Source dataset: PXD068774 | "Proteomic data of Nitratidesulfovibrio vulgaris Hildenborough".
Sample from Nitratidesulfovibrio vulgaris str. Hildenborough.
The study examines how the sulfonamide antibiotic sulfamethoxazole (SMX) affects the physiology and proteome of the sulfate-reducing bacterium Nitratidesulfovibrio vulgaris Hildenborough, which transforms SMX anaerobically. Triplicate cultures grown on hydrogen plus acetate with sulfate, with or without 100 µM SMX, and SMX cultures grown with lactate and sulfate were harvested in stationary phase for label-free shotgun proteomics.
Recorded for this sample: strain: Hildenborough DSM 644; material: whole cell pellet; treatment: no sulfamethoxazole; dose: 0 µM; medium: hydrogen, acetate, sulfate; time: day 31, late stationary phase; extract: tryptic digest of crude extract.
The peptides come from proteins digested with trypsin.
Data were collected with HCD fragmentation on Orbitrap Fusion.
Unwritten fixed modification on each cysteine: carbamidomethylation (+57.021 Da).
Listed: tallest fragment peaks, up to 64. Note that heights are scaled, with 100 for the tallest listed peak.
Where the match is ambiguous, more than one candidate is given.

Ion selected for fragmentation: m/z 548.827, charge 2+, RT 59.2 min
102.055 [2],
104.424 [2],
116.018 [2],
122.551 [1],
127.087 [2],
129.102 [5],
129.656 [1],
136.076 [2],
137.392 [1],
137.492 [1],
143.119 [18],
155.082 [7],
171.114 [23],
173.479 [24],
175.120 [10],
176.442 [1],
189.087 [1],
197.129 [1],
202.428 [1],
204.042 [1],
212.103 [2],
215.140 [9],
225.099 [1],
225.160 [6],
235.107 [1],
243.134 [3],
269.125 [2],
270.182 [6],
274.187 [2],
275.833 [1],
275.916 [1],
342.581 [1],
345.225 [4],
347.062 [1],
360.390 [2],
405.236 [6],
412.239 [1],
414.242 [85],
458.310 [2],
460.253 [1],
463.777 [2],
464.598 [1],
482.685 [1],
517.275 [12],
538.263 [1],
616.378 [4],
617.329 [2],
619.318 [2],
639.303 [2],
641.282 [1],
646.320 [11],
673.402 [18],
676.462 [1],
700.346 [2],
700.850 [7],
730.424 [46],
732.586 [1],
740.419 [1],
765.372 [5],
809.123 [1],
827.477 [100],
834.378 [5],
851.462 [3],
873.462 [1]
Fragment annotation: {"y1": 175.120, "y2": 274.187, "y4": 458.310, "y6": 616.378, "y7": 673.402, "y8": 730.424, "y9": 827.477, "y9++": 414.242, "y10++": 463.777, "b2": 171.114, "b3": 270.182, "y9-H2O++": 405.236, "a2": 143.119, "internal PG-CO": 127.087, "internal PG": 155.082, "internal VP": 197.129, "internal PGG": 212.103, "internal PGGG": 269.125}
Ranking:
1. GIVPGGGTALVR (high, 98%)
PTMs: none
Molecular formula: C48H85N15O14
Theoretical neutral mass: 1095.6400 Da
Matched intensity: 70%
Bonds covered: 8 of 11
Protein's organism: Nitratidesulfovibrio vulgaris
Order not fixed by the main ion series: G1-I2, G7-T8, A9-L10